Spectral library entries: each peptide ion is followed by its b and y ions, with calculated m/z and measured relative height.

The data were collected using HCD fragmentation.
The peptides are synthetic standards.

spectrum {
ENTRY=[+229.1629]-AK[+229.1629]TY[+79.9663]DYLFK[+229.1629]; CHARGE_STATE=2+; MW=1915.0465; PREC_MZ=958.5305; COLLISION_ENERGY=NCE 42
mz intensity assignment
301.21 33 b1
376.28 100 y1
523.34 58 y2
559.29 21 b5^2+
636.43 21 y3
640.82 5 b6^2+
658.47 37 b2
697.36 1 b7^2+
759.51 13 b3
799.49 40 y4
808.43 3 y8^2+
914.52 7 y5
1002.54 2 b4
1117.57 29 b5
1157.55 3 y6
1258.60 3 y7
1280.63 7 b6
1393.72 4 b7
1540.79 2 b8
}

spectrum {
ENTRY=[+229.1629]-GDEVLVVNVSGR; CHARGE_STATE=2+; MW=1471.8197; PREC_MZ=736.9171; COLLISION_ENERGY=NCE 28
mz intensity assignment
175.12 33 y1
232.14 10 y2
287.19 15 b1
319.17 15 y3
402.22 100 b2
418.24 10 y4
422.26 9 y8^2+
471.79 6 y9^2+
531.26 50 b3
532.28 20 y5
630.33 45 b4
631.35 30 y6
730.42 26 y7
743.41 58 b5
842.48 53 b6
843.50 36 y8
941.55 21 b7
942.57 24 y9
1055.59 15 b8
1071.62 32 y10
1154.66 7 b9
1241.69 2 b10
1298.72 6 b11
}

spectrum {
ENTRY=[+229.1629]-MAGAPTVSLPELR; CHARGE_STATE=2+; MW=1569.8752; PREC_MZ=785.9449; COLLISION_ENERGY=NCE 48
mz intensity assignment
175.12 100 y1
288.20 89 y2
361.21 81 b1
417.25 2 y3
432.25 51 b2
489.27 88 b3
514.30 25 y4
560.31 91 b4
627.38 6 y5
657.36 4 b5
714.41 8 y6
758.41 21 b6
813.48 4 y7
857.48 5 b7
914.53 2 y8
944.51 4 b8
1011.58 5 y9
1139.64 2 y11
1210.68 2 y12
}